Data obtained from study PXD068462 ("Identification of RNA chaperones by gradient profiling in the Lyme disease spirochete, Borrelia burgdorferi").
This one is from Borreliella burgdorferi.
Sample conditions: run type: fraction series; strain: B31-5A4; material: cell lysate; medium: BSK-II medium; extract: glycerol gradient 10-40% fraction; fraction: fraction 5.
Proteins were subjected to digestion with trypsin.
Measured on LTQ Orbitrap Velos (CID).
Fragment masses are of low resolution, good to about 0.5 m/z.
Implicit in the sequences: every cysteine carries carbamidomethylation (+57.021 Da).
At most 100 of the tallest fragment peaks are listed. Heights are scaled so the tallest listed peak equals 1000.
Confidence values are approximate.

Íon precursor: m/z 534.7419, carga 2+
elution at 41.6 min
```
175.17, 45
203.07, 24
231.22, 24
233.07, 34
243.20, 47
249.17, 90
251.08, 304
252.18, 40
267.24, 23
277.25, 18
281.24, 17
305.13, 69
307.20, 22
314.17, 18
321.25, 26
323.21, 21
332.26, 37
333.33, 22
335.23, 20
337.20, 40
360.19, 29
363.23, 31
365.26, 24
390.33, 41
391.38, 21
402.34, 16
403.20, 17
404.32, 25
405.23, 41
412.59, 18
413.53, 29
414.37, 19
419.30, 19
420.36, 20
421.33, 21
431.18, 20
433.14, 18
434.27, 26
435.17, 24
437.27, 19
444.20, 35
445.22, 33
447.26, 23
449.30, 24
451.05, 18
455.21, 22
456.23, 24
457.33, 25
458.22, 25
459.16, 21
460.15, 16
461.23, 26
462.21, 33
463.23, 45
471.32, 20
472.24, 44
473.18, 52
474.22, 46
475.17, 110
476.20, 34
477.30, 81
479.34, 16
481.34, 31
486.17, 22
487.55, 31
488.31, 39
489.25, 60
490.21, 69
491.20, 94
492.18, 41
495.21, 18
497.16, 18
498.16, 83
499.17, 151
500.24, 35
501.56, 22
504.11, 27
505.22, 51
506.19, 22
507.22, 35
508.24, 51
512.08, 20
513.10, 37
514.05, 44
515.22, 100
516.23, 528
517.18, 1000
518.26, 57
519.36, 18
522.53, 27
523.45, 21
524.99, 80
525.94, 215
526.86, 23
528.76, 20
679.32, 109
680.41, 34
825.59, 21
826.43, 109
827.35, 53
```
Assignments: [(404.32, "y4"), (491.20, "y5"), (679.32, "y7"), (826.43, "y8"), (243.20, "b3"), (390.33, "b4"), (447.26, "b5"), (525.94, "precursor-H2O(2+)"), (492.18, "y5 iso1"), (680.41, "y7 iso1"), (827.35, "y8 iso1")]
Peptide call: NGAFGMSAGEK
Probability: 90%
Could also be: none close
PTMs: none
Precursor error: -1.3 ppm
Intensity explained: 14%
Bonds covered: 5 of 10
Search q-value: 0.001
Precursor neutral mass: 1067.469 Da
Order taken from the database: N1-A3, A8-K11